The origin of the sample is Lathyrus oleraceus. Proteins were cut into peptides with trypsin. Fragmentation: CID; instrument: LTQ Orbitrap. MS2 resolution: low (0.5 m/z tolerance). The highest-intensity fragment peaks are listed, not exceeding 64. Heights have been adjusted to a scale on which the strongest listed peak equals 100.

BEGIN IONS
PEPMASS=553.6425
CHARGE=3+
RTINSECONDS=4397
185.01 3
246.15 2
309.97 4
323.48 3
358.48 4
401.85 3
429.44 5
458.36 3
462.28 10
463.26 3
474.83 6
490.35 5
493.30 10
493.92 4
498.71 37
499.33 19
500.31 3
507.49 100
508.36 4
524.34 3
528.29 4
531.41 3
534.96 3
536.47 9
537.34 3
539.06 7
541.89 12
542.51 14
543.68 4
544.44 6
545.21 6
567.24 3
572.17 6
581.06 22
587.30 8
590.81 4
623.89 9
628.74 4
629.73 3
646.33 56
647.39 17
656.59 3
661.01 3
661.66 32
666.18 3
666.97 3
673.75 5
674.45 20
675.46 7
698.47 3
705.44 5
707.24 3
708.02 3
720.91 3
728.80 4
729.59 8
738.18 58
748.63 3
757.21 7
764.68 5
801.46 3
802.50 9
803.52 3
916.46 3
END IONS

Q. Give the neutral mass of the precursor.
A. That works out to 1657.906 Da: (m/z − 1.00728) × 3.

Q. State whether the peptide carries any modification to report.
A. No reportable modification.

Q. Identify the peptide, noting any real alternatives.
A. AIKDAFPNQSELVVK [high]

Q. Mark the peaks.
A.
y2: 246.15
y4: 458.36
y5: 587.30
y6: 674.45
y7: 802.50
y7(2+): 401.85
y8: 916.46
y9(2+): 507.49
y10(2+): 581.06
y13(2+): 738.18
b5: 499.33
b6: 646.33
b9(2+): 493.30
b5 isotope: 500.31
b6 isotope: 647.39
y6 isotope: 675.46
y7 isotope: 803.52

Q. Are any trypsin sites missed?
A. Cleavage did not occur after K3; the total is 1.